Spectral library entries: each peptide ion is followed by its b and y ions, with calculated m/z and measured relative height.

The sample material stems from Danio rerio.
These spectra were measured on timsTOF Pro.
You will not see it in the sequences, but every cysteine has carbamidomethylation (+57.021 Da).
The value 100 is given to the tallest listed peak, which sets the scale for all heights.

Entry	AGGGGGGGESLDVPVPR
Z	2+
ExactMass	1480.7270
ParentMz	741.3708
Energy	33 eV
mass/charge,Intensity,annotation
272.172,43,y2+
357.152,21,b6+
371.240,70,y3+
414.173,18,b7+
468.293,100,y4+
471.195,43,b8+
567.361,59,y5+
600.237,53,b9+
682.388,59,y6+
687.269,26,b10+
795.472,28,y7+
800.353,22,b11+
882.504,34,y8+
915.380,32,b12+
1011.547,24,y9+
1014.449,28,b13+
1068.568,40,y10+
1111.501,17,b14+
1125.590,28,y11+
1182.611,18,y12+
1210.570,9,b15+

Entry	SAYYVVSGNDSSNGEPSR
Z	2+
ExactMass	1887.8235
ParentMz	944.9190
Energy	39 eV
mass/charge,Intensity,annotation
322.140,18,b3+
359.204,95,y3+
485.203,13,b4+
488.246,26,y4+
545.268,15,y5+
584.271,29,b5+
659.311,16,y6+
683.340,100,b6+
746.343,11,y7+
770.372,29,b7+
827.393,23,b8+
941.436,55,b9+
948.402,46,y9+
1119.466,38,y11+
1206.498,15,y12+
1305.567,13,y13+

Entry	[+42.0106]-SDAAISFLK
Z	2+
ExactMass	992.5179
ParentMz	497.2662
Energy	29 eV
mass/charge,Intensity,annotation
245.077,59,b2+
260.197,10,y2+
316.114,47,b3+
387.151,63,b4+
407.265,17,y3+
494.297,85,y4+
500.235,27,b5+
587.267,13,b6+
607.381,100,y5+
678.419,64,y6+
749.456,49,y7+
864.483,42,y8+

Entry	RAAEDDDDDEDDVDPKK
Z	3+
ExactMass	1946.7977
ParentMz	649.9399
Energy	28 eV
mass/charge,Intensity,annotation
275.208,27,y2+
299.183,30,b3+
351.195,27,y6++
372.261,80,y3+
387.157,32,b7++
408.709,34,y7++
428.225,27,b4+
444.670,42,b8++
473.230,26,y8++
487.287,34,y4+
502.184,17,b9++
530.743,20,y9++
543.252,58,b5+
566.705,25,b10++
586.356,37,y5+
588.257,22,y10++
624.218,10,b11++
645.770,24,y11++
658.279,53,b6+
681.732,35,b12++
701.383,65,y6+
703.284,19,y12++
760.797,18,y13++
773.306,100,b7+
788.780,12,b14++
816.410,41,y7+
888.333,41,b8+
901.353,26,b16++
945.452,24,y8+
1003.360,25,b9+
1060.479,5,y9+
1132.402,5,b10+
1175.506,20,y10+
1247.429,16,b11+
1576.552,6,b14+

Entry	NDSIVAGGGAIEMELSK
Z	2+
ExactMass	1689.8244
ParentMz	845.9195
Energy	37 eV
mass/charge,Intensity,annotation
230.077,47,b2+
234.145,15,y2+
317.109,100,b3+
347.229,23,y3+
430.193,32,b4+
476.271,16,y4+
529.262,33,b5+
600.299,21,b6+
607.312,31,y5+
657.320,26,b7+
714.342,16,b8+
736.355,30,y6+
771.363,28,b9+
842.400,9,b10+
849.439,6,y7+
920.476,14,y8+
955.484,37,b11+
977.497,7,y9+
1034.519,6,y10+
1084.527,9,b12+
1091.540,16,y11+
1162.577,34,y12+
1261.646,18,y13+

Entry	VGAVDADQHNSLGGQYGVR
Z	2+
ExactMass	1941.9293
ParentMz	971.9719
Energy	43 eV
mass/charge,Intensity,annotation
331.209,65,y3+
442.230,64,b5+
494.272,65,y4+
622.331,20,y5+
628.294,80,b7+
679.352,64,y6+
736.374,42,y7+
756.352,89,b8+
849.458,80,y8+
893.411,18,b9+
936.490,24,y9+
1007.454,18,b10+
1050.533,33,y10+
1094.486,58,b11+
1187.592,35,y11+
1207.570,100,b12+
1616.741,18,y15+

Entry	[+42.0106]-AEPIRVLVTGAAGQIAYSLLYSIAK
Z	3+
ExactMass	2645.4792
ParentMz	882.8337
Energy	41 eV
mass/charge,Intensity,annotation
460.782,23,b8++
511.306,81,b9++
539.816,100,b10++
639.364,51,b13++
694.413,61,y6+
708.404,44,b6+
795.454,53,b16++
821.488,63,b7+
894.529,46,y8+
920.556,35,b8+
1057.593,16,y9+
1128.630,42,y10+
1149.663,96,b11+
1220.700,16,b12+

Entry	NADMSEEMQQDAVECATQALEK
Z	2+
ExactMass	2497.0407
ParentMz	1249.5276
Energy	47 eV
mass/charge,Intensity,annotation
301.114,33,b3+
389.239,95,y3+
432.155,82,b4+
460.277,11,y4+
519.187,14,b5+
588.335,46,y5+
648.229,87,b6+
689.383,19,y6+
760.420,61,y7+
777.272,100,b7+
908.312,52,b8+
920.451,71,y8+
1036.371,59,b9+
1049.493,99,y9+
1148.562,18,y10+
1164.430,14,b10+
1219.599,24,y11+
1279.457,11,b11+
1334.626,68,y12+
1350.494,27,b12+
1449.562,13,b13+
1462.684,33,y13+
1578.605,71,b14+
1590.743,11,y14+

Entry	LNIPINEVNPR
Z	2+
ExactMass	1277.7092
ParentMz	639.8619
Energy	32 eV
mass/charge,Intensity,annotation
228.134,57,b2+
341.218,89,b3+
386.215,100,y3+
485.283,23,y4+
614.326,25,y5+
728.369,48,y6+
841.453,27,y7+
938.505,86,y8+
1051.589,23,y9+

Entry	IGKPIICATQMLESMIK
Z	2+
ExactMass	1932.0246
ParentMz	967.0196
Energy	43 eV
mass/charge,Intensity,annotation
260.197,61,y2+
299.208,55,b3+
391.237,100,y3+
396.261,87,b4+
478.269,67,y4+
509.345,81,b5+
607.312,58,y5+
622.429,98,b6+
720.396,35,y6+
782.459,51,b7+
851.437,11,y7+
853.496,40,b8+
979.495,31,y8+
1080.543,36,y9+
1082.603,26,b10+
1151.580,23,y10+
1455.770,23,b13+